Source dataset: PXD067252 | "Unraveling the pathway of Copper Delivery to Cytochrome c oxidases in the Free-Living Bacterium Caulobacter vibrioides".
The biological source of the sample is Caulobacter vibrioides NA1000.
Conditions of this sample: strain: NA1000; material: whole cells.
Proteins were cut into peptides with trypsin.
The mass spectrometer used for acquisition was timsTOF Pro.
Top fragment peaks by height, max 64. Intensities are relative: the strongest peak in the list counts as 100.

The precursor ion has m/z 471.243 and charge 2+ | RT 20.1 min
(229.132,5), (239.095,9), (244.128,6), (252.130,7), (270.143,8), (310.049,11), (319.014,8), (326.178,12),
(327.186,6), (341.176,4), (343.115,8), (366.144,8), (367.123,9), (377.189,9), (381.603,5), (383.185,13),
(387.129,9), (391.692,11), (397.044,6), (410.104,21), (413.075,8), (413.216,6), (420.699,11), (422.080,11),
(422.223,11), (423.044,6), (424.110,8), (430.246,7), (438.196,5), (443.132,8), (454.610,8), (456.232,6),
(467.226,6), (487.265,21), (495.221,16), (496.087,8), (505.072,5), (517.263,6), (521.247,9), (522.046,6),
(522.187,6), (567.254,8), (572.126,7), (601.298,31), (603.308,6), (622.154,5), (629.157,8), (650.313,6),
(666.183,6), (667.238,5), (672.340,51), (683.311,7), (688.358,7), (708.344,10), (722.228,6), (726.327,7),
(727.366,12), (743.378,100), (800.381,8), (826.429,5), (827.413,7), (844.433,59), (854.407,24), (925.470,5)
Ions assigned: y4 = 430.25; y5 +G = 487.27; y6 +N = 601.30; y7 +A = 672.34; y8 +A = 743.38; y9 +T = 844.43; b3 +PTA = 270.14; b4 +A = 341.18; y2-NH3 = 229.13; y3-NH3 = 326.18; y4-NH3 = 413.22; y9-H2O = 826.43; y9-NH3 = 827.41; b3-H2O = 252.13; b5-NH3 = 438.20; b6-NH3 = 495.22; int(TAA) = 244.13
Suggested sequence: PTAANGSPAR
Probability: 0.99
Molecular formula: C38H64N14O14
Calculated monoisotopic mass: 940.4726 Da
Share of listed intensity explained: 47%
Bond coverage: 6 of 9
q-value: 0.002
Protein's organism: Caulobacter vibrioides
Measured neutral mass: 940.471 Da
Termini: one end was not made by the enzyme